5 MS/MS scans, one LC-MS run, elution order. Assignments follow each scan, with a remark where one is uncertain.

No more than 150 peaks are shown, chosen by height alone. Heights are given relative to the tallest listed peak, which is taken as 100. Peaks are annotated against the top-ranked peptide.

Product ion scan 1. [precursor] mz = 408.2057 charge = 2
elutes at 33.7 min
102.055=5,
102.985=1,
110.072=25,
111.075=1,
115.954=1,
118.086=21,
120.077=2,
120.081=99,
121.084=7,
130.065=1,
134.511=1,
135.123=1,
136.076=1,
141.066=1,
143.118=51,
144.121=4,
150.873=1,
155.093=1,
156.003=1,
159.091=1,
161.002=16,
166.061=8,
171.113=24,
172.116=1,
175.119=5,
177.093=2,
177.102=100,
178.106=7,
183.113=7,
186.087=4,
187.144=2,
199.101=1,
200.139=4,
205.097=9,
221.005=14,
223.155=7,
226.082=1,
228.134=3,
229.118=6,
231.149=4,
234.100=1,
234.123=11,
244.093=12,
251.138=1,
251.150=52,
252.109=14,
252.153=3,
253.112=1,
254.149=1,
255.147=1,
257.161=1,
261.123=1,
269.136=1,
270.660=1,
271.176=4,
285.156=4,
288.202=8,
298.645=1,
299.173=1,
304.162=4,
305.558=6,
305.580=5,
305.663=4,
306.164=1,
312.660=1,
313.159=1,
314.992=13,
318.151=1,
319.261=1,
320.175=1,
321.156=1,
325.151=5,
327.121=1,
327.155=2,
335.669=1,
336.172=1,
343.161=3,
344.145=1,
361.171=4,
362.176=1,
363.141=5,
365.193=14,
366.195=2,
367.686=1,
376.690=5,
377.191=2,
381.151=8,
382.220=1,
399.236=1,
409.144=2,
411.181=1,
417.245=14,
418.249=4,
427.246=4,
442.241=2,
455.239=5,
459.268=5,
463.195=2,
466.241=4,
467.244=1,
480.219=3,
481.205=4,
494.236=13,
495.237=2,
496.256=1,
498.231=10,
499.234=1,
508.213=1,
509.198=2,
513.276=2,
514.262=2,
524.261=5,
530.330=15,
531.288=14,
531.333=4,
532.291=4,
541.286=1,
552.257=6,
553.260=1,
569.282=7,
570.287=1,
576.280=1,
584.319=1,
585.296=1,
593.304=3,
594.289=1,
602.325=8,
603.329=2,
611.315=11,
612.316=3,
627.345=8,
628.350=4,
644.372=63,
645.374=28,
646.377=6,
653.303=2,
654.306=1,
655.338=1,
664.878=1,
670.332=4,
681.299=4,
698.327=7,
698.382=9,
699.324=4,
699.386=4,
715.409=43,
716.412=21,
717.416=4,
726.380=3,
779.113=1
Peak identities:
102.055	imm(E)
110.072	imm(H)
111.075	imm(H) iso1
118.086	y1+
120.081	imm(F)
121.084	imm(F) iso1
177.102	a2+
178.106	a2+ iso1
205.097	b2+
229.118	y2-H2O+
343.161	y3-H2O+
344.145	y3-NH3+
361.171	y3+
362.176	y3+ iso1
363.141	internal HNE-H2O
365.193	internal LHN
366.195	internal LHN iso1
381.151	internal HNE
427.246	a4+
455.239	b4+
480.219	y4-H2O+
481.205	y4-NH3+
494.236	internal LHNE
495.237	internal LHNE iso1
498.231	y4+
499.234	y4+ iso1
541.286	a5+
552.257	b5-NH3+
553.260	b5-NH3+ iso1
569.282	b5+
570.287	b5+ iso1
593.304	y5-H2O+
594.289	y5-NH3+
611.315	y5+
612.316	y5+ iso1
670.332	a6+
681.299	b6-NH3+
698.327	b6+
699.324	b6+ iso1
Proposed peptide: GFLHNEV
Estimated probability: 70%
Not ruled out: nothing close

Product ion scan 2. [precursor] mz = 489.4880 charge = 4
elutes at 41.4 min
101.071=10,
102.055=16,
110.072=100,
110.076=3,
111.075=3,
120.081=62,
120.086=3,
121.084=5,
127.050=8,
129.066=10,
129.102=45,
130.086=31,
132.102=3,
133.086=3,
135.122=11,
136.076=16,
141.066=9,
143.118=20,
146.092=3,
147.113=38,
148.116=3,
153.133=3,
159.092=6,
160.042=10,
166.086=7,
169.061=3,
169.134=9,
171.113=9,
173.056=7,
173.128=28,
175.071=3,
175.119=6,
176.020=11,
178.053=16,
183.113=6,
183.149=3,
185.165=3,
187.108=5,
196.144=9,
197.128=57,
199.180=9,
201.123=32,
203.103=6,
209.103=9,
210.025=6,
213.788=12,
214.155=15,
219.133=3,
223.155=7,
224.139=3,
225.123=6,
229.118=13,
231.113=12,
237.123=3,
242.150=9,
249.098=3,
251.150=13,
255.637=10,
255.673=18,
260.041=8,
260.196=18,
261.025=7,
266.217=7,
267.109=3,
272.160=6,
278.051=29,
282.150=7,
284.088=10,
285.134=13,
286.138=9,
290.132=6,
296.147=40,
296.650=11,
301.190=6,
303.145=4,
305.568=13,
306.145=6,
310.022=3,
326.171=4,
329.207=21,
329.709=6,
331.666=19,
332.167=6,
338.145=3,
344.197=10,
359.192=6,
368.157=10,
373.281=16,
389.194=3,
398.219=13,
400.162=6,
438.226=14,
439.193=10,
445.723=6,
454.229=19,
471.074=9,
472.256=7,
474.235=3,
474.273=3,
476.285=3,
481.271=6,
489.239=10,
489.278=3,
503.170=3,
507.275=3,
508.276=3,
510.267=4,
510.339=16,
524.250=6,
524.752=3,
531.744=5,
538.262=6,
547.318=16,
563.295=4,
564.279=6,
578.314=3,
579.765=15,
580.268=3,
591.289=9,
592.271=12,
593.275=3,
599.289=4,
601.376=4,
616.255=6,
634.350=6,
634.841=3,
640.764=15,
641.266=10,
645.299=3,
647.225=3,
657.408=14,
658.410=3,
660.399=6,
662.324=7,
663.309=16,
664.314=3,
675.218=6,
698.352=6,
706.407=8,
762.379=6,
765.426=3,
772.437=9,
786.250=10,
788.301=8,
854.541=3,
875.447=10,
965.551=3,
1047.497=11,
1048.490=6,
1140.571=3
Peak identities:
101.071	a1+
102.055	imm(E)
110.072	imm(H)
111.075	imm(H) iso1
120.081	imm(F)
121.084	imm(F) iso1
129.102	y1-H2O+
130.086	y1-NH3+
143.118	internal AV-CO
147.113	y1+
148.116	y1+ iso1
171.113	internal AV
173.056	internal GD
201.123	internal VE-CO
209.103	internal HA
214.155	a2+
223.155	internal HI-CO
224.139	b2-H2O+
225.123	b2-NH3+
229.118	internal VE
242.150	b2+
249.098	internal EH-H2O
251.150	internal HI
255.673	y4++
260.196	y2+
267.109	internal EH
285.134	internal FH
286.138	internal VEG
296.147	b5-H2O++
296.650	b5-H2O++ iso1
326.171	b3-NH3+
329.207	y5++
329.709	y5++ iso1
331.666	b6-H2O++
332.167	b6-H2O++ iso1
338.145	internal EHA
368.157	internal TEH
373.281	y3+
398.219	internal FHI
400.162	internal DFH
438.226	y7++
439.193	internal TEHA
445.723	b8-H2O++
454.229	b4-H2O+
474.235	b9-H2O++
503.170	internal CDFH
510.339	y4+
524.250	y9++
524.752	y9++ iso1
531.744	b10-H2O++
579.765	y10-H2O++
580.268	y10-H2O++ iso1
591.289	b5-H2O+
592.271	b5-NH3+
593.275	b5-NH3+ iso1
640.764	b12-H2O++
641.266	b12-H2O++ iso1
657.408	y5+
658.410	y5+ iso1
662.324	b6-H2O+
663.309	b6-NH3+
664.314	b6-NH3+ iso1
762.379	b7-NH3+
772.437	y6+
875.447	y7+
1047.497	y9+
Proposed peptide: QLTEHAVEGDCDFHILK
Estimated probability: 99%
Not ruled out: nothing close
Bond coverage: 9 of 16; Protein's organism: Mus musculus

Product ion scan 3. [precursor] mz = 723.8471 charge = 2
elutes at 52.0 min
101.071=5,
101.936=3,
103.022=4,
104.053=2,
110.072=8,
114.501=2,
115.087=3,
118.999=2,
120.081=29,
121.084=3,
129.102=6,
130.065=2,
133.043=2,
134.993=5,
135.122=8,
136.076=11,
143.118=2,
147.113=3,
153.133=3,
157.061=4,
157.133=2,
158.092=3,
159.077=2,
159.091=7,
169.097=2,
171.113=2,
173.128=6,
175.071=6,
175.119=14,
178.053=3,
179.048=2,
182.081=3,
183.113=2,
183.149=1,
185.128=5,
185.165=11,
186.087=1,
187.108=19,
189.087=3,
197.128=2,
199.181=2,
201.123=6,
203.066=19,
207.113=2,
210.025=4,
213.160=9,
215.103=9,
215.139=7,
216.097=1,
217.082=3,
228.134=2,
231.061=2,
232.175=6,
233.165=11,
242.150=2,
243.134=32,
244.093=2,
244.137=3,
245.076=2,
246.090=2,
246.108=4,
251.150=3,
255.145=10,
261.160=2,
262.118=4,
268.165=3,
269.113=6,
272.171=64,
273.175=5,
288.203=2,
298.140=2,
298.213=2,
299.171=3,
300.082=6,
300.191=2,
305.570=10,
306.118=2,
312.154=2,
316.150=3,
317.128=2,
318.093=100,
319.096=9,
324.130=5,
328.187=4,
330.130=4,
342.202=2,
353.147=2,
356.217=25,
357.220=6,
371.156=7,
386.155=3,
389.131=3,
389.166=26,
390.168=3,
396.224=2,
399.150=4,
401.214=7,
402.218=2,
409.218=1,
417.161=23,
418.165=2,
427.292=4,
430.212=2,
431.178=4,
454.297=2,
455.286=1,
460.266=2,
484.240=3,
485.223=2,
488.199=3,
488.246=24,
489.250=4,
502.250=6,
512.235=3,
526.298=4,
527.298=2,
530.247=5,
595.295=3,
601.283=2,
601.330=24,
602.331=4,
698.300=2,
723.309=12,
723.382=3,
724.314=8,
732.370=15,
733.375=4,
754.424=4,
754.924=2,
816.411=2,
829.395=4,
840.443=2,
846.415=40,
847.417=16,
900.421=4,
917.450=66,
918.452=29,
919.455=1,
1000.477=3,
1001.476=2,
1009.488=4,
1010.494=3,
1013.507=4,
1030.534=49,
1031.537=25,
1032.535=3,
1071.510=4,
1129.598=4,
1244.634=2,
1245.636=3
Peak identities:
104.053	imm(M)
157.133	internal LA-CO
158.092	y1-NH3+
173.128	internal IS-CO
175.071	a2+
175.119	y1+
183.113	internal IS-H2O
185.128	internal LA
185.165	internal VL-CO
186.087	internal AN
187.108	internal DV-CO
189.087	internal SE-CO
201.123	internal IS
203.066	b2+
213.160	internal VL
215.103	internal DV
217.082	internal SE
231.061	internal DD
246.090	internal NM
255.145	y2-NH3+
272.171	y2+
273.175	y2+ iso1
299.171	internal LAN
300.082	b3-H2O+
317.128	internal ANM
318.093	b3+
319.096	b3+ iso1
328.187	internal DVL
330.130	internal DDV
389.166	a4+
390.168	a4+ iso1
399.150	b4-H2O+
401.214	y3+
402.218	y3+ iso1
417.161	b4+
418.165	b4+ iso1
430.212	internal LANM
488.246	y4+
489.250	y4+ iso1
502.250	a5+
512.235	b5-H2O+
530.247	b5+
601.283	b6+
601.330	y5+
602.331	y5+ iso1
698.300	b7-NH3+
732.370	y6+
733.375	y6+ iso1
846.415	y7+
847.417	y7+ iso1
900.421	y8-NH3+
917.450	y8+
918.452	y8+ iso1
919.455	y8+ iso2
1013.507	y9-NH3+
1030.534	y9+
1031.537	y9+ iso1
1032.535	y9+ iso2
1129.598	y10+
1244.634	y11+
1245.636	y11+ iso1
Proposed peptide: SDDVLANMISEPR
Estimated probability: 99%
Not ruled out: nothing close
Bond coverage: 11 of 12; Protein's organism: Mus musculus

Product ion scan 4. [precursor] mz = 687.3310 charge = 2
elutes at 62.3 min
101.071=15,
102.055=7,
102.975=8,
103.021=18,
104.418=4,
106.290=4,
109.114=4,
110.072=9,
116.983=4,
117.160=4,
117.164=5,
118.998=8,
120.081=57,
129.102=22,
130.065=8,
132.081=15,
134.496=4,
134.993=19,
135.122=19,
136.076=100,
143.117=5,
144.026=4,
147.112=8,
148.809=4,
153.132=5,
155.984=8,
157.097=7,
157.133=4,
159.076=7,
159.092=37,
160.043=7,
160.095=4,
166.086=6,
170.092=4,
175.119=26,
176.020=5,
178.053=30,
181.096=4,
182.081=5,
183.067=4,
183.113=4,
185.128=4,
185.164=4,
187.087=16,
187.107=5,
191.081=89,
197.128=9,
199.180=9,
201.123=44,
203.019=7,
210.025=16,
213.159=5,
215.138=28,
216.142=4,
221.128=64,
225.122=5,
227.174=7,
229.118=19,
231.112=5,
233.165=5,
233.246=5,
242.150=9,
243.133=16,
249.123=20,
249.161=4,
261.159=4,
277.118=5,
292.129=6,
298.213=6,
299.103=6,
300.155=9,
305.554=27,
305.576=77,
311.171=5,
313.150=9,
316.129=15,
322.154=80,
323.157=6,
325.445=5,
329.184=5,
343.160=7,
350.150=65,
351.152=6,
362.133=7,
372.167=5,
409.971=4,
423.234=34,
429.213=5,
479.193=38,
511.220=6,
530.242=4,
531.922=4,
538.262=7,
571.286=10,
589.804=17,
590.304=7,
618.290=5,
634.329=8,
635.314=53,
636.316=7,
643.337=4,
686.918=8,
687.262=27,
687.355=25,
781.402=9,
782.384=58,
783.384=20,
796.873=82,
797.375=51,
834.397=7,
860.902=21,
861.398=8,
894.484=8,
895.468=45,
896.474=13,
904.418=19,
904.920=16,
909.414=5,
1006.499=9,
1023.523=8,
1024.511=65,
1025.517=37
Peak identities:
102.055	imm(E)
120.081	imm(F)
136.076	imm(Y)
159.092	imm(W)
160.095	imm(W) iso1
175.119	y1+
322.154	a2+
323.157	a2+ iso1
350.150	b2+
351.152	b2+ iso1
423.234	y3+
429.213	internal WEI
479.193	b3+
538.262	y4+
618.290	y5-NH3+
635.314	y5+
636.316	y5+ iso1
782.384	y6+
783.384	y6+ iso1
895.468	y7+
896.474	y7+ iso1
1006.499	y8-H2O+
1024.511	y8+
1025.517	y8+ iso1
Proposed peptide: YWEIFPN(+0.98)TFR
Estimated probability: 98%
Not ruled out: nothing close
Bond coverage: 7 of 9; Protein's organism: Mus musculus

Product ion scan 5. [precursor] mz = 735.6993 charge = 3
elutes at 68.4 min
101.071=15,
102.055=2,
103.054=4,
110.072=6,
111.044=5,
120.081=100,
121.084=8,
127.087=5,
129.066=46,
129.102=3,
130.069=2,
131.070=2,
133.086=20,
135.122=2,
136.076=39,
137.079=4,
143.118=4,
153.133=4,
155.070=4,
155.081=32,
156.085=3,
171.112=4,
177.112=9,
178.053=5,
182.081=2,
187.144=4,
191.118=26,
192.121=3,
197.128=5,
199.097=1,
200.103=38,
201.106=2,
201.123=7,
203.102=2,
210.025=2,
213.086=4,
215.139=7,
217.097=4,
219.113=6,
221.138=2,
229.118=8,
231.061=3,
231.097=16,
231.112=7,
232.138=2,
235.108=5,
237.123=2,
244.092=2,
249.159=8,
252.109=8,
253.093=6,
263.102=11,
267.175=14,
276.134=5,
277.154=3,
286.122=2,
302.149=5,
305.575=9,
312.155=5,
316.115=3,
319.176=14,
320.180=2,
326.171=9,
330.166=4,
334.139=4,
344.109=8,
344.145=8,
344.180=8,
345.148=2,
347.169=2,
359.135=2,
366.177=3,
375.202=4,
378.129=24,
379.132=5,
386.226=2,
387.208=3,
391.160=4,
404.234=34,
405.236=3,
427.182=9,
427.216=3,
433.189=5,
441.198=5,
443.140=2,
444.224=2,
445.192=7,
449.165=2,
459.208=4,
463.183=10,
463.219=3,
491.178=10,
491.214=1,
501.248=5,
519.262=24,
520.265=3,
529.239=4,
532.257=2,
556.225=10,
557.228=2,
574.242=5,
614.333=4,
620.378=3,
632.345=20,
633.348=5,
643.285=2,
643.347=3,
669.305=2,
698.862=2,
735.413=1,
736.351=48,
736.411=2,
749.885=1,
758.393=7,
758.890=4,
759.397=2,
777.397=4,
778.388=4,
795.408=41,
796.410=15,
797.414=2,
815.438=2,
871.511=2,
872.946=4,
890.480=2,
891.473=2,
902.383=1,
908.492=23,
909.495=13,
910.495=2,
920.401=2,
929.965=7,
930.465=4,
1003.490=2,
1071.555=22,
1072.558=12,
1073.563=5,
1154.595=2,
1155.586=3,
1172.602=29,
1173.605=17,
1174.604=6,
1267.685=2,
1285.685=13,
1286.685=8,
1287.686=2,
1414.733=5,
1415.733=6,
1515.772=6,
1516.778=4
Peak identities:
101.071	a2+
102.055	imm(E)
110.072	imm(H)
120.081	imm(F)
121.084	imm(F) iso1
129.066	b2+
130.069	b2+ iso1
135.122	y1-H2O+
136.076	imm(Y)
137.079	imm(Y) iso1
153.133	y1+
187.144	internal LT-CO
191.118	internal AF-CO
192.121	internal AF-CO iso1
197.128	internal LT-H2O
200.103	b3+
201.106	b3+ iso1
201.123	internal DL-CO
203.102	internal TE-CO
213.086	internal TE-H2O
215.139	internal LT
219.113	internal AF
229.118	internal DL
231.061	internal DD
231.097	internal TE
235.108	internal FD-CO
249.159	internal YL-CO
252.109	internal HN
253.093	internal DH
263.102	internal FD
267.175	y2+
276.134	internal GAF
277.154	internal YL
312.155	internal DLT-H2O
319.176	a4+
320.180	a4+ iso1
326.171	internal LTE-H2O
330.166	internal DLT
334.139	internal AFD
344.145	internal DDL
344.180	internal LTE
345.148	internal DDL iso1
347.169	b4+
366.177	internal LDH
378.129	internal FDD
379.132	internal FDD iso1
386.226	y3-H2O+
387.208	y3-NH3+
391.160	internal GAFD
404.234	y3+
405.236	y3+ iso1
445.192	internal DDLT
449.165	internal AFDD
459.208	internal DLTE
491.214	internal FDDL
501.248	y4-H2O+
519.262	y4+
520.265	y4+ iso1
529.239	internal YLDH
614.333	y5-H2O+
632.345	y5+
633.348	y5+ iso1
643.347	y10++
698.862	y11-H2O++
749.885	y12-NH3++
758.393	y12++
758.890	y12++ iso1
759.397	y12++ iso2
777.397	y6-H2O+
778.388	y6-NH3+
795.408	y6+
796.410	y6+ iso1
797.414	y6+ iso2
890.480	y7-H2O+
891.473	y7-NH3+
902.383	b9-H2O+
908.492	y7+
909.495	y7+ iso1
910.495	y7+ iso2
920.401	b9+
929.965	y15++
930.465	y15++ iso1
1003.490	y16++
1071.555	y8+
1072.558	y8+ iso1
1073.563	y8+ iso2
1154.595	y9-H2O+
1155.586	y9-NH3+
1172.602	y9+
1173.605	y9+ iso1
1174.604	y9+ iso2
1267.685	y10-H2O+
1285.685	y10+
1286.685	y10+ iso1
1287.686	y10+ iso2
1414.733	y11+
1415.733	y11+ iso1
1515.772	y12+
1516.778	y12+ iso1
Proposed peptide: AGAFDDLTELTYLYLDHNK(+6.02)
Estimated probability: 99%
Not ruled out: nothing close
Bond coverage: 15 of 18; Protein's organism: Mus musculus

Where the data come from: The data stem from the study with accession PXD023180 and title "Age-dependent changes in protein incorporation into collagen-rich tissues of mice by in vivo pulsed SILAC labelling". The biological material was derived from Mus musculus. Experimental condition: treatment: pulsed SILAC heavy lysine diet. Digestion was done with trypsin. Acquired with HCD fragmentation.